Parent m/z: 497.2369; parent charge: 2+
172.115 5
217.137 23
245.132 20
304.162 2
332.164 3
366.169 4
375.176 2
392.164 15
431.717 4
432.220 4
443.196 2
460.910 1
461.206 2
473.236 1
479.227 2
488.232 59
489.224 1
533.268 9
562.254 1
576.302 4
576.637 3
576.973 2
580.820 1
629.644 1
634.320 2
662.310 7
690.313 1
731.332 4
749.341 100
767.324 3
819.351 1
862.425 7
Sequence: MLSETQER
ID confidence: high, 99%
Could also be: none in contention
Formula: C39H68N12O16S
Cleavages seen: 7 of 7
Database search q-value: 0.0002
From protein: Phosphoribosylformylglycinamidine synthase subunit PurL (purL, P65900)
Position in protein: 314-321
Taxon: Staphylococcus aureus
Neutral mass: 992.459 Da
Peptide ends: one end was not made by the enzyme
Order not shown by the fragments: none
Annotation: 217.137 [a2]; 245.132 [b2]; 304.162 [y2]; 332.164 [b3]; 366.169 [y6-H2O++]; 375.176 [y6++]; 431.717 [y7++]; 432.220 [y3]; 443.196 [b4-H2O]; 461.206 [b4]; 488.232 [precursor-H2O++]; 533.268 [y4]; 562.254 [b5]; 662.310 [y5]; 690.313 [b6]; 731.332 [y6-H2O]; 749.341 [y6]; 819.351 [b7]; 862.425 [y7]

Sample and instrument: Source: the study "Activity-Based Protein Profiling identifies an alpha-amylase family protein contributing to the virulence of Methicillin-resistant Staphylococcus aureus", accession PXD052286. The sample was taken from Staphylococcus aureus. The sample: strain: USA300 JE2; material: cells; medium: tryptic soy agar with 100 mM MgCl2; time: 24 h growth; extract: streptavidin enrichment of probe-labelled proteins. Digested with trypsin. Peptides were fragmented with CID and the spectra were recorded on LTQ Orbitrap.